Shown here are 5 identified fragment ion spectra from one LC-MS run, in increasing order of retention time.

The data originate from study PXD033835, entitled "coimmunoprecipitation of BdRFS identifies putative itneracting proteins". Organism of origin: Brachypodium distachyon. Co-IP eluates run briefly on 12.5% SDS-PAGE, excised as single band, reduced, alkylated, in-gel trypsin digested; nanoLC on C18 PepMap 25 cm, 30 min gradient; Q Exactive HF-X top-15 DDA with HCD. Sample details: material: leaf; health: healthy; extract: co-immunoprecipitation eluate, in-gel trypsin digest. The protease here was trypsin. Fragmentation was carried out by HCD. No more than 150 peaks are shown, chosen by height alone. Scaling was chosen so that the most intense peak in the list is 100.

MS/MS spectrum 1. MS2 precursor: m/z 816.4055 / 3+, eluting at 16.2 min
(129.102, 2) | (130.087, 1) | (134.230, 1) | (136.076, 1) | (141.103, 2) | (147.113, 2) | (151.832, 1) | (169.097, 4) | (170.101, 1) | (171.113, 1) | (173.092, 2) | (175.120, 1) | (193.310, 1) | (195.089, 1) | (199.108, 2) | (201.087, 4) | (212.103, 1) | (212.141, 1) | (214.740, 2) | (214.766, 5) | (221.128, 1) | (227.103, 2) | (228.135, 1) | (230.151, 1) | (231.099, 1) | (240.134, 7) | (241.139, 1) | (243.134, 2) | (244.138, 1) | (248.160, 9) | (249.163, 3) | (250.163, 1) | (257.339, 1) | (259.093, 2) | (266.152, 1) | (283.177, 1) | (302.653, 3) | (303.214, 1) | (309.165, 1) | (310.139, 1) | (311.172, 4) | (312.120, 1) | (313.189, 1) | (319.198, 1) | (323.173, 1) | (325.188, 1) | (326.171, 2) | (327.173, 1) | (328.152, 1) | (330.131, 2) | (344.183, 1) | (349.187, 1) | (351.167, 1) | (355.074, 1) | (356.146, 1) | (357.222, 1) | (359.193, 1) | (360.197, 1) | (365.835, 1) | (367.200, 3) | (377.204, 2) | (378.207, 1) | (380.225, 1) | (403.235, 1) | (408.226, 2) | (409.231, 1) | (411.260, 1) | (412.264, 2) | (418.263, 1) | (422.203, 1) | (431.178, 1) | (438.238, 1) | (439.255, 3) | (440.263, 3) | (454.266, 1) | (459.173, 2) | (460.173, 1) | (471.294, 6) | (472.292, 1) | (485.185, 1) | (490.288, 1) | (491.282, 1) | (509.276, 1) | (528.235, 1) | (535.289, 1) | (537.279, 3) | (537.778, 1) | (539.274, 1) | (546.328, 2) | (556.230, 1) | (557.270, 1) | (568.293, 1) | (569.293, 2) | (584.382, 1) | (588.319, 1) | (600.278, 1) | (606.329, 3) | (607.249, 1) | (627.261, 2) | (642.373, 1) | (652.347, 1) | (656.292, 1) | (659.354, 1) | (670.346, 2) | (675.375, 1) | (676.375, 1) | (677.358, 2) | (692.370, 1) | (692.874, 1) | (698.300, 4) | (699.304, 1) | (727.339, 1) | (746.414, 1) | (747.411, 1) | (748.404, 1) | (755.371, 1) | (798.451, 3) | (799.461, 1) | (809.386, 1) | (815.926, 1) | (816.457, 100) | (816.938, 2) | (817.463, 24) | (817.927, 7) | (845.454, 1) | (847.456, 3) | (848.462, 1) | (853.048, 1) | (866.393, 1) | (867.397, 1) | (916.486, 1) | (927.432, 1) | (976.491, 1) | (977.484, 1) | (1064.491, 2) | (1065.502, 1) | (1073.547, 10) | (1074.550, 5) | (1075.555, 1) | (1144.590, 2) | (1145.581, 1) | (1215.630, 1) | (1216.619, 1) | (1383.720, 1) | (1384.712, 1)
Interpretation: AEEEPAAPAPTPAAAPETAEGAVATK, probability 0.99
Assigned peaks: y1-H2O (129.102); y1-NH3 (130.087); y1 (147.113); a2 (173.092); b2 (201.087); int. GAV (228.135); y2-H2O (230.151); int. PAA (240.134); int. PAA 13C (241.139); y2 (248.160); y2 13C (249.163); int. PAP (266.152); int. PET-H2O (310.139); int. AAPA (311.172); b3-H2O (312.120); y3 (319.198); int. PET (328.152); b3 (330.131); int. EEP (356.146); int. PAPT (367.200); int. PAAPA (408.226); int. PAAPA 13C (409.231); y4 (418.263); a4 (431.178); int. PTPAA (438.238); b4 (459.173); b4 13C (460.173); y5-H2O (471.294); int. EEEP (485.185); int. PTPAAA (509.276); a5 (528.235); int. PAPTPA (535.289); y11(2+) (537.279); y11(2+) 13C (537.778); y6 (546.328); b5 (556.230); b6 (627.261); y7 (675.375); y7 13C (676.375); y15(2+) (692.370); y15(2+) 13C (692.874); b7 (698.300); b7 13C (699.304); y8 (746.414); y8 13C (747.411); y9 (847.456); y9 13C (848.462); b9 (866.393); b9 13C (867.397); y10 (976.491); b11 (1064.491); b11 13C (1065.502); y11 (1073.547); y11 13C (1074.550); y11 13C2 (1075.555); y12 (1144.590); y13 (1215.630); y15 (1383.720); y15 13C (1384.712)

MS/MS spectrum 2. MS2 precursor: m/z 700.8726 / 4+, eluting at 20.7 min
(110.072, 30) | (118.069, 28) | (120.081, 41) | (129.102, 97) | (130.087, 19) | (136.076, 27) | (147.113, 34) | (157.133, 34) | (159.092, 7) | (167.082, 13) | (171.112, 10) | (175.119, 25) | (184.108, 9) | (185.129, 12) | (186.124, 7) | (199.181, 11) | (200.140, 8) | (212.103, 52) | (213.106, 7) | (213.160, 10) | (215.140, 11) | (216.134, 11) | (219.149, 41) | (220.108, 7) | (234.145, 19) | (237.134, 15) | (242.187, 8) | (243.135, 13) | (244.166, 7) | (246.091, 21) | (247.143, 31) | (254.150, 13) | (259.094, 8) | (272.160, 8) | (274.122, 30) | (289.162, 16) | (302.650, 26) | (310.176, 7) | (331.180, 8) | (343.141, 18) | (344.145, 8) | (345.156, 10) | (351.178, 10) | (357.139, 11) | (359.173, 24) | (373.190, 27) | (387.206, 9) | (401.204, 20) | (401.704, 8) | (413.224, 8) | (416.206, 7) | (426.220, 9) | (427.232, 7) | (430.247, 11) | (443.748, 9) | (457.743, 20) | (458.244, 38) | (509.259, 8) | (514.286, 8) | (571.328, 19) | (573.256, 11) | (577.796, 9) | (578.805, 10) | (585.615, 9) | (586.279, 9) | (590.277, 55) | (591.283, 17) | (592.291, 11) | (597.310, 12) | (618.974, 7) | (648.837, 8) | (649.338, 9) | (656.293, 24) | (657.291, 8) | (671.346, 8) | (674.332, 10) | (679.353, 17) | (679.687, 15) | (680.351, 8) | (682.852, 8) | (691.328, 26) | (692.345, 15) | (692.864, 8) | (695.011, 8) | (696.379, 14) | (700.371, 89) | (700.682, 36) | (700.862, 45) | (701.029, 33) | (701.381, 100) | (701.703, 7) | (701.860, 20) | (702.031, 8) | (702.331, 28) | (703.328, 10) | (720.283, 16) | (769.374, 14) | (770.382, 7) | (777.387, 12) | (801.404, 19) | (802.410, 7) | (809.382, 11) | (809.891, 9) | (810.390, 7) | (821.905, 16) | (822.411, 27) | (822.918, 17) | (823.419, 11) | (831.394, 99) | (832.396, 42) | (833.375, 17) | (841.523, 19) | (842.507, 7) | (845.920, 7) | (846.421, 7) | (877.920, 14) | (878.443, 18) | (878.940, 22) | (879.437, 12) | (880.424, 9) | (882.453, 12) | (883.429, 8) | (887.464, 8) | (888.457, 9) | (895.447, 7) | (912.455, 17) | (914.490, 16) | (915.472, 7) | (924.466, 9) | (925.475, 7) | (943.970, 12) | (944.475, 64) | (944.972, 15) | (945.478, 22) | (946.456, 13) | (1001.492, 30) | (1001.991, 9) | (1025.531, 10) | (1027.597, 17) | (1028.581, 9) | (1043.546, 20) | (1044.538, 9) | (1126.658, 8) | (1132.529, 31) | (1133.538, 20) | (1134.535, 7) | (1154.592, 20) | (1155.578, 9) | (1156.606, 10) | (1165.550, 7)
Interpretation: ALNEHHVLLEGTLLKPNMVTPGSDSK, probability 0.90
Assigned peaks: immonium H (110.072); y1-H2O (129.102); y1-NH3 (130.087); y1 (147.113); a2 (157.133); b2 (185.129); y2-H2O (216.134); y2 (234.145); int. GTL-H2O (254.150); int. GTL (272.160); int. PNM (343.141); int. PNM 13C (344.145); int. PGSD (357.139); b7(2+) (401.204); b7(2+) 13C (401.704); b8(2+) (457.743); b9(2+) (514.286); y6-NH3 (573.256); b10(2+) (578.805); y6 (590.277); y6 13C (591.283); y6 13C2 (592.291); b12-H2O(2+) (648.837); b12-NH3(2+) (649.338); y7 (691.328); precursor-H2O(4+) (696.379); b7 (801.404); b7 13C (802.410); y17-H2O(2+) (878.443); y17-NH3(2+) (878.940); y17-NH3(2+) 13C (879.437); y17(2+) (887.464); b8 (914.490); y11 (1132.529); y11 13C (1133.538); y11 13C2 (1134.535); b10 (1156.606)

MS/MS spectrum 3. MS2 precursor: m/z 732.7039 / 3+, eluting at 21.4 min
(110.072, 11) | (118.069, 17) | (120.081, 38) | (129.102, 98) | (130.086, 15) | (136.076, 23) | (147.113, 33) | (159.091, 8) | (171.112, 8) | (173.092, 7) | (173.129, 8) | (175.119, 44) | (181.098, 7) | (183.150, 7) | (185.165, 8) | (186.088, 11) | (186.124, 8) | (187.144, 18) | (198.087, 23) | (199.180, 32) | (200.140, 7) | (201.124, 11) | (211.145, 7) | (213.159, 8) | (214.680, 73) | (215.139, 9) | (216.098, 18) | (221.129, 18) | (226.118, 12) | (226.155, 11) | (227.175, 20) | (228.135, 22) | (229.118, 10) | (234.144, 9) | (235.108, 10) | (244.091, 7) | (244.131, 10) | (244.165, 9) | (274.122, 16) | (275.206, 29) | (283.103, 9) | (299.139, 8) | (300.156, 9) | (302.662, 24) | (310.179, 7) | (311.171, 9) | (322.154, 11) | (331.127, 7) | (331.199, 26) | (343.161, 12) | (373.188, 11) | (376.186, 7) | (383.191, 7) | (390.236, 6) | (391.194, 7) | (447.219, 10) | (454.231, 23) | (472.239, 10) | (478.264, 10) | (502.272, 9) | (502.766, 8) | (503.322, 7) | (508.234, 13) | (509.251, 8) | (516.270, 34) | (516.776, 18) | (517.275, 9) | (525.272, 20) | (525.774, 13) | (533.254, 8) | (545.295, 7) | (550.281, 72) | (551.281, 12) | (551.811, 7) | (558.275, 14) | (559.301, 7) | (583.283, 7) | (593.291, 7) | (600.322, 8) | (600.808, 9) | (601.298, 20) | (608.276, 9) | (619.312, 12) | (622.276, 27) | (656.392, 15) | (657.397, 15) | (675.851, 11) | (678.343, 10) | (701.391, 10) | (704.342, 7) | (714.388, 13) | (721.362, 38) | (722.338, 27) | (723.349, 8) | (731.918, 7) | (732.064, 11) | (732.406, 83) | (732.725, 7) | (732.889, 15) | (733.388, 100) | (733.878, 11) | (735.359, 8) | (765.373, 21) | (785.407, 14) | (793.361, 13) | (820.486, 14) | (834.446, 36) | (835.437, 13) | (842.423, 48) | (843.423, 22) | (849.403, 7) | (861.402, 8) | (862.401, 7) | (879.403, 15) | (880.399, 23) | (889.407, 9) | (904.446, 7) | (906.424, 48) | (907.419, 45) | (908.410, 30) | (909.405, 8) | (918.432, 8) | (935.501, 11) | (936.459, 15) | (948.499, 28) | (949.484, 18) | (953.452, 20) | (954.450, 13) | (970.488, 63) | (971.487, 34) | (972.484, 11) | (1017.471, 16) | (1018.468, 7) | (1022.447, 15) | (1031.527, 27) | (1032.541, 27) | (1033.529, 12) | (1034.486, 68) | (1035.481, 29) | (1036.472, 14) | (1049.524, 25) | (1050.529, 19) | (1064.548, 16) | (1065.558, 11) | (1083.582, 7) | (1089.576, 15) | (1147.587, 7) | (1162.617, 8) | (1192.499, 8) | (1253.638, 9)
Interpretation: LLGHNGEINTIQGNLNWM(ox)R, probability 0.99
Assigned peaks: immonium H (110.072); immonium W (159.091); y1 (175.119); a2 (199.180); b2 (227.175); int. GEI (300.156); y2 (322.154); y3 (508.234); b10-H2O(2+) (516.270); b10-H2O(2+) 13C (516.776); b10-H2O(2+) 13C2 (517.275); b10(2+) (525.272); b10(2+) 13C (525.774); y4-CH4SO (558.275); y4 (622.276); b7-NH3 (704.342); b7 (721.362); y5 (735.359); y6-CH4SO (785.407); b8 (834.446); y7-CH4SO (842.423); y7-CH4SO 13C (843.423); y6 (849.403); y7 (906.424); y8-CH4SO (970.488); y8-CH4SO 13C (971.487); y8-CH4SO 13C2 (972.484); b10-H2O (1031.527); y8 (1034.486); y8 13C (1035.481); b11 (1162.617)

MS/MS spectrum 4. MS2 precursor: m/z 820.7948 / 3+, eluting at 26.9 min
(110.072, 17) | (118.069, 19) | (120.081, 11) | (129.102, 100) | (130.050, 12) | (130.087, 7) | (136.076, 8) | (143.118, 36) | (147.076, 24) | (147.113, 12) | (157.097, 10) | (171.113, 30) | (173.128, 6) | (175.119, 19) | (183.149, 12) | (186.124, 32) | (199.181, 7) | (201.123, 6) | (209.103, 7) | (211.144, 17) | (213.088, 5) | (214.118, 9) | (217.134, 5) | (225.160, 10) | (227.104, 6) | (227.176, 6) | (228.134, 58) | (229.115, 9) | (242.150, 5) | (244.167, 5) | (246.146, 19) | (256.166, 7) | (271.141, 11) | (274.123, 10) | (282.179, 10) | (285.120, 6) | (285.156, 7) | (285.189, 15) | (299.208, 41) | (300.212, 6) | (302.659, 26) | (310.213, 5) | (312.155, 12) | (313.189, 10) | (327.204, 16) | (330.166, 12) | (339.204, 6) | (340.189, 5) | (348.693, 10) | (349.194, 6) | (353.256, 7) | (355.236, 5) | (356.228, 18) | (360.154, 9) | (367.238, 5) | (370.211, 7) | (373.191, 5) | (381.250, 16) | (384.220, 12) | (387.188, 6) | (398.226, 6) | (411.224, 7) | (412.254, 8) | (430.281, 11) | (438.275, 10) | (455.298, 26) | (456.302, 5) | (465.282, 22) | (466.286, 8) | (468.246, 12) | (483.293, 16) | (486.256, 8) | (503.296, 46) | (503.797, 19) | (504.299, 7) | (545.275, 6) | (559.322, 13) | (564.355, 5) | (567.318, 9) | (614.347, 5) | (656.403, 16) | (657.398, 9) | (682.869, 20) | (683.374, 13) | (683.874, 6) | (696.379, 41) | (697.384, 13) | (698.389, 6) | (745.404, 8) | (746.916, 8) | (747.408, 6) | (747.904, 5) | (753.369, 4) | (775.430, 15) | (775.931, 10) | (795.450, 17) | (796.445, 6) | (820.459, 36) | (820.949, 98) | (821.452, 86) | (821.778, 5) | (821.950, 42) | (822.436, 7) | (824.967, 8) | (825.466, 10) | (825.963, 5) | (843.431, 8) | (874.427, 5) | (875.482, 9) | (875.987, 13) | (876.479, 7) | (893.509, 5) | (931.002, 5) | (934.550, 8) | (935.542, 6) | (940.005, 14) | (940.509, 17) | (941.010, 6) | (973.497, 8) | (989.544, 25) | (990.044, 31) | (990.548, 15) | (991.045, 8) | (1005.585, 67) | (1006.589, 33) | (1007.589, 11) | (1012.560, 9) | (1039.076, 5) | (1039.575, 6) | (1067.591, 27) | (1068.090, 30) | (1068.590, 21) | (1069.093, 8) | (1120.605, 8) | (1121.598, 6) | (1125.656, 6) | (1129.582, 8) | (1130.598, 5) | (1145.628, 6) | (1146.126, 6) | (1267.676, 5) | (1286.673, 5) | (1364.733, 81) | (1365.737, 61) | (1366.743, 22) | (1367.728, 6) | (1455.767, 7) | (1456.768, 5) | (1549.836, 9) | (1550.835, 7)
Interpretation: GLGVGVVETVGKPFDPLVHEAIAR, probability 0.99
Assigned peaks: immonium H (110.072); immonium F (120.081); int. GV-CO (129.102); a2 (143.118); int. GV (157.097); b2 (171.113); int. TV-CO (173.128); y1 (175.119); int. PL-CO (183.149); int. GK (186.124); int. TV (201.123); int. PL (211.144); int. DP (213.088); int. GVG (214.118); b3 (228.134); int. VGV (256.166); a4 (299.208); a4 13C (300.212); int. PLV (310.213); int. VET-H2O (312.155); int. GVGV (313.189); b4 (327.204); int. VET (330.166); y6(2+) (348.693); y6(2+) 13C (349.194); int. VGVV (355.236); a5 (356.228); int. PFD (360.154); b5 (384.220); int. ETVG (387.188); y7(2+) (398.226); y4 (430.281); a6 (455.298); a6 13C (456.302); b6-H2O (465.282); b6-H2O 13C (466.286); b6 (483.293); y9(2+) (503.296); y9(2+) 13C (503.797); y9(2+) 13C2 (504.299); y5 (559.322); b7-H2O (564.355); y12(2+) (682.869); y12(2+) 13C (683.374); y12(2+) 13C2 (683.874); y6 (696.379); y6 13C (697.384); y6 13C2 (698.389); y13(2+) (746.916); y14(2+) (775.430); y14(2+) 13C (775.931); y7 (795.450); y15(2+) (824.967); y15(2+) 13C (825.466); y15(2+) 13C2 (825.963); y16(2+) (875.482); y16(2+) 13C (875.987); b10-H2O (893.509); y17-H2O(2+) (931.002); y17(2+) (940.005); y17(2+) 13C (940.509); y17(2+) 13C2 (941.010); y18(2+) (989.544); y18(2+) 13C (990.044); y18(2+) 13C2 (990.548); y18(2+) 13C3 (991.045); y9 (1005.585); y9 13C (1006.589); y9 13C2 (1007.589); y19(2+) (1039.076); y19(2+) 13C (1039.575); y20(2+) (1067.591); y20(2+) 13C (1068.090); y20(2+) 13C2 (1068.590); y20(2+) 13C3 (1069.093); y10 (1120.605); y22(2+) (1145.628); y22(2+) 13C (1146.126); y11 (1267.676); y12 (1364.733); y12 13C (1365.737); y12 13C2 (1366.743); b15 (1455.767); b15 13C (1456.768); y14 (1549.836); y14 13C (1550.835)

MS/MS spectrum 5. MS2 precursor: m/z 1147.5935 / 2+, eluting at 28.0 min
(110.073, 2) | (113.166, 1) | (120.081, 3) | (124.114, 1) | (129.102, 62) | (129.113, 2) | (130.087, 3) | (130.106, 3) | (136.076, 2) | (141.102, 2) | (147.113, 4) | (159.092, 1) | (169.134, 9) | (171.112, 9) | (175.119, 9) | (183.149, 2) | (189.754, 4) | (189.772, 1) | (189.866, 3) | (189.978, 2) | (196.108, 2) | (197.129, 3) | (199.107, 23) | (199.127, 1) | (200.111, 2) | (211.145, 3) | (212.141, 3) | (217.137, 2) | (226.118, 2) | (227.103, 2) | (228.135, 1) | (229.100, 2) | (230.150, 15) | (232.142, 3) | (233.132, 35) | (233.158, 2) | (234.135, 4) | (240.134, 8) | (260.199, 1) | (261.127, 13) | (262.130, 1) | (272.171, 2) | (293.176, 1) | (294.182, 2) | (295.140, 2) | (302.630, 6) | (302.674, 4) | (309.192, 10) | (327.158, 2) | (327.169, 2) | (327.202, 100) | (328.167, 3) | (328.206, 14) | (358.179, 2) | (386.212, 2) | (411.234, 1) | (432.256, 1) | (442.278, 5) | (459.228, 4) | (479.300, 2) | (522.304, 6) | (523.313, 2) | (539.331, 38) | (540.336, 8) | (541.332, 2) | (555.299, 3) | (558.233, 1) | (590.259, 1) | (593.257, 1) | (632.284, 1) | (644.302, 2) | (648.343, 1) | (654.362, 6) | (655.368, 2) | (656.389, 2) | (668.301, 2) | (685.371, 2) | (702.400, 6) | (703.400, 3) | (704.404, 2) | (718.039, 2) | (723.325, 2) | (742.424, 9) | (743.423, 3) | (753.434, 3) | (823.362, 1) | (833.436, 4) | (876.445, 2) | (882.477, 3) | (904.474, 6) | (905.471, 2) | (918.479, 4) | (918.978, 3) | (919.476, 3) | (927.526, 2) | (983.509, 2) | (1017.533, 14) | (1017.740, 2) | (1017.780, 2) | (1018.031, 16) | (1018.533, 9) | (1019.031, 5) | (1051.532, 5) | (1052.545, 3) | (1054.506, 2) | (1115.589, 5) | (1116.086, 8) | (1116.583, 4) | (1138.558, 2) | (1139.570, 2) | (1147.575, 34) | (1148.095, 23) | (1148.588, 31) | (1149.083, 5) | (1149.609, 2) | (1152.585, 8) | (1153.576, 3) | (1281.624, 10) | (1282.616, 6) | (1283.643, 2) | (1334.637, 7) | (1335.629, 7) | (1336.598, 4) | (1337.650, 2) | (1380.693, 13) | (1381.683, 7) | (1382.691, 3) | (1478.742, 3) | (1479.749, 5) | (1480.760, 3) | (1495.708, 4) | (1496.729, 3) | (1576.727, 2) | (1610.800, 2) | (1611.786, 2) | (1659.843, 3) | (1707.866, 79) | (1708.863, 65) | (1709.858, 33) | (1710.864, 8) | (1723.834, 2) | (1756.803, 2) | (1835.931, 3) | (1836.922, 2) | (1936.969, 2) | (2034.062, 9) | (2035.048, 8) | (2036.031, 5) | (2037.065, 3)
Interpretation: M(ox)IPTKPMVVETFAMYPPLGR, probability 0.99
Assigned peaks: immonium F (120.081); immonium R (129.113); immonium Y (136.076); int. LG (171.112); y1 (175.119); int. IP-CO (183.149); b2-CH4SO (197.129); int. PT (199.107); int. PT 13C (200.111); int. IP (211.145); int. TK-H2O (212.141); int. PM (229.100); int. TK (230.150); y2 (232.142); a2 (233.132); a2 13C (234.135); b2 (261.127); b2 13C (262.130); b3-CH4SO (294.182); int. PTK-H2O (309.192); int. PTK (327.202); int. PMV (328.167); int. PTK 13C (328.206); b3 (358.179); y4 (442.278); b4 (459.228); y5-NH3 (522.304); y5 (539.331); y5 13C (540.336); int. PTKPM (555.299); int. PTKPMV (654.362); int. PTKPMV 13C (655.368); y6-NH3 (685.371); y6 (702.400); y6 13C (703.400); y6 13C2 (704.404); y7 (833.436); y8 (904.474); y8 13C (905.471); y16(2+) (918.479); y16(2+) 13C (918.978); y16(2+) 13C2 (919.476); y18(2+) (1017.533); y18(2+) 13C (1018.031); y18(2+) 13C2 (1018.533); y18(2+) 13C3 (1019.031); y9 (1051.532); precursor-CH4SO(2+) (1115.589); precursor-CH4SO(2+) 13C (1116.086); precursor-CH4SO(2+) 13C2 (1116.583); y10 (1152.585); y11 (1281.624); y12 (1380.693); y13 (1479.749); y13 13C (1480.760); y14 (1610.800); y15 (1707.866); y15 13C (1708.863); y15 13C2 (1709.858); y15 13C3 (1710.864); y16 (1835.931); y16 13C (1836.922); y17 (1936.969); y18 (2034.062); y18 13C (2035.048)